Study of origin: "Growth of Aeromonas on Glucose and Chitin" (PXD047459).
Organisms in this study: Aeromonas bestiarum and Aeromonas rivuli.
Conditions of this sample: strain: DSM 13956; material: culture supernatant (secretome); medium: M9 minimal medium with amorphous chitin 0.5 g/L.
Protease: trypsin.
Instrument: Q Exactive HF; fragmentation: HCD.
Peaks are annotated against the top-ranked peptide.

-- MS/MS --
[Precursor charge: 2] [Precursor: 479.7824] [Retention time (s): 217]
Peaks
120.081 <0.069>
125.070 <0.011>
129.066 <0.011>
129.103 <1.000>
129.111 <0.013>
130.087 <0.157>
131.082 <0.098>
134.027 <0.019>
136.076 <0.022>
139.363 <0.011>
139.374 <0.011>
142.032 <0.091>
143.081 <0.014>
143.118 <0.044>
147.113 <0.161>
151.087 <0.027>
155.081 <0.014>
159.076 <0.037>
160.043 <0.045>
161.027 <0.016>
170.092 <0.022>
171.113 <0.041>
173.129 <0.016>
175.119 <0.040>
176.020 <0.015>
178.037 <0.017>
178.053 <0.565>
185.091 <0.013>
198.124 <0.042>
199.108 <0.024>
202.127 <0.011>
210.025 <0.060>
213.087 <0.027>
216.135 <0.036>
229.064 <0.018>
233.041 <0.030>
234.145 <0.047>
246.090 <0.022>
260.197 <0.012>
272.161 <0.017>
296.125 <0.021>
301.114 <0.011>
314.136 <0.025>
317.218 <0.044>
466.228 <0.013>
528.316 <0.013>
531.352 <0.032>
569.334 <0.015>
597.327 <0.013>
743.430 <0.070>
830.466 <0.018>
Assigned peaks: 129.103 (y1-H2O), 130.087 (y1-NH3), 147.113 (y1), 198.124 (b2-H2O), 199.108 (b2-NH3), 216.135 (b2), 260.197 (y2), 317.218 (y3), 531.352 (y5), 743.430 (y7), 830.466 (y8)
Peptide matches:
1) KSPDTLGIK	99%
Error: +0.8 ppm
Matched intensity: 50%